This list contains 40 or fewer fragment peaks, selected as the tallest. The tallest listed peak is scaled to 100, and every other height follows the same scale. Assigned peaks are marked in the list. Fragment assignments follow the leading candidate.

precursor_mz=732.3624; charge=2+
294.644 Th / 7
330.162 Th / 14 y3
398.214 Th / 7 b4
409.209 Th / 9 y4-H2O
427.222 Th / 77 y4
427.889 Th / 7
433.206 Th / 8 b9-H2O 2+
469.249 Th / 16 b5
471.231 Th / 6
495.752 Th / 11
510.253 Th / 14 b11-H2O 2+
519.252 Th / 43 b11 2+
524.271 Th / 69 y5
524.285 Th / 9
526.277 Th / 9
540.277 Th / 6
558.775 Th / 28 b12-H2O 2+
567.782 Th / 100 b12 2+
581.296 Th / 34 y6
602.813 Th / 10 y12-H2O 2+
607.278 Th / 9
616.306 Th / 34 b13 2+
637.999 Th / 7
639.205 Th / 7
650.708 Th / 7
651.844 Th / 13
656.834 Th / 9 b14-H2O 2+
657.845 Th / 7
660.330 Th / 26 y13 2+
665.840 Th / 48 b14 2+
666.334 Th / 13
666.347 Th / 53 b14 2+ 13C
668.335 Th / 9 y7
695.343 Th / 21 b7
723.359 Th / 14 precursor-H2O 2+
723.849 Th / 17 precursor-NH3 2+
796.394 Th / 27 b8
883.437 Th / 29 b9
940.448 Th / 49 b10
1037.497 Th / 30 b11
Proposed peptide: GSPRAPETSGPPPVD
Confidence: secure, 99%
Modifications: none
Share of listed intensity explained: 87%
Cleavages seen: 11 of 14
Protein's organism: Mus musculus
Neutral mass: 1462.710 Da

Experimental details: Sample from Mus musculus. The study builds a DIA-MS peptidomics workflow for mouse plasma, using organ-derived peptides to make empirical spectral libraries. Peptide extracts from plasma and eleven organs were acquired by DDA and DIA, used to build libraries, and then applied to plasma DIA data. Conditions of this sample: material: kidney; extract: endogenous peptide extract. No enzymatic digestion preceded the measurement of these peptides. The instrument was timsTOF HT.